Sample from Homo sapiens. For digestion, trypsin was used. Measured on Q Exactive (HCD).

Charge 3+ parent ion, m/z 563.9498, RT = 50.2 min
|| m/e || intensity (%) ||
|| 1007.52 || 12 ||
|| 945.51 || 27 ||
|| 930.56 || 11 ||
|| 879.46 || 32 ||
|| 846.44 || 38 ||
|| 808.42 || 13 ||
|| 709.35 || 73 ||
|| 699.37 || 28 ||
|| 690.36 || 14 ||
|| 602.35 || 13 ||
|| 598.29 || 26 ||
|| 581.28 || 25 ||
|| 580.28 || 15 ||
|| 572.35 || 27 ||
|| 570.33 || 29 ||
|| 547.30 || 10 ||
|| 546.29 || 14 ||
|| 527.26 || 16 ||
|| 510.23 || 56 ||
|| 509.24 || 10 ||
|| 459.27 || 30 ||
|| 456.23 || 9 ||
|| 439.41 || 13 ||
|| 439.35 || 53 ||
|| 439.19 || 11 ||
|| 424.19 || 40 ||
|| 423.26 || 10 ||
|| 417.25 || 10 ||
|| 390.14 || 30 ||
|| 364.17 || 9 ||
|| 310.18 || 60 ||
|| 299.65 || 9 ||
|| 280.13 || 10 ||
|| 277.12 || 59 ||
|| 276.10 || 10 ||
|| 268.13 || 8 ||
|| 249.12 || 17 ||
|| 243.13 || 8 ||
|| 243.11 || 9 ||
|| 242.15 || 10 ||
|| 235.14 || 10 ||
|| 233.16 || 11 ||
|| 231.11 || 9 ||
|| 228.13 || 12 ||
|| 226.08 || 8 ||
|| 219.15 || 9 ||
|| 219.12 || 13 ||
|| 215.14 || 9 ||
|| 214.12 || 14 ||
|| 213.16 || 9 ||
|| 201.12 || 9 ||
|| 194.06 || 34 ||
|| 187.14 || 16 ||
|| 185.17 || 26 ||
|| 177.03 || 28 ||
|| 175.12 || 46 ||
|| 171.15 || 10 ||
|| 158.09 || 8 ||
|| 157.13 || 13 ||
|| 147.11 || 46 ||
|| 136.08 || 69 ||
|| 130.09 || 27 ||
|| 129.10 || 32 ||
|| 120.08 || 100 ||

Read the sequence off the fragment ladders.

The precursor's neutral mass is 1688.828 Da, given m/z 563.9498 and charge 3+.

From the C-terminus, the y series, with water plus one proton (19.018) as its origin:
y1 147.11: +128.09 = K
y2 310.18: +163.07 = Y
y3 423.26: +113.08 = L/I
y4 570.33: +147.07 = F
y5 699.37: +129.04 = E
y6 846.44: +147.07 = F
y7 945.51: +99.07 = V
Last y ion to MH+: 744.32 = a gap that this step does not resolve

We read the b series from the N-terminus, starting from a proton (1.007):
b2 243.11: +242.10 = a gap (could be N + Q, in either order)
b4 456.23: +213.12 = a gap (could be G + R, or N + V, in either order)
b5 527.26: +71.03 = A
b6 598.29: +71.03 = A

Joining the ladders at b 598.29 and y 945.51: 147.04 = M(+15.99)

So far the sequence reads [242.10 Da][213.12 Da]AAM[Oxidation]VFEFLYK, with masses in place of the unread parts. Each L may be isoleucine.

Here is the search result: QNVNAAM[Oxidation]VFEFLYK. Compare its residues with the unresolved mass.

- QN: calculated 242.102, observed 242.10
- VN: calculated 213.111, observed 213.12
Whole peptide: calculated 1688.823 Da, measured 1688.828.

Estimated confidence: 0.99
Assigned peaks:
- 120.08: immonium F
- 129.10: y1-H2O
- 130.09: y1-NH3
- 136.08: immonium Y
- 147.11: y1
- 214.12: internal NV
- 226.08: b2-NH3
- 243.11: b2
- 249.12: internal FE-CO
- 277.12: internal FE
- 310.18: y2
- 423.26: y3
- 424.19: internal FEF
- 439.19: b4-NH3
- 456.23: b4
- 509.24: b5-H2O
- 510.23: b5-NH3
- 527.26: b5
- 570.33: y4
- 580.28: b6-H2O
- 598.29: b6
- 699.37: y5
- 846.44: y6
- 945.51: y7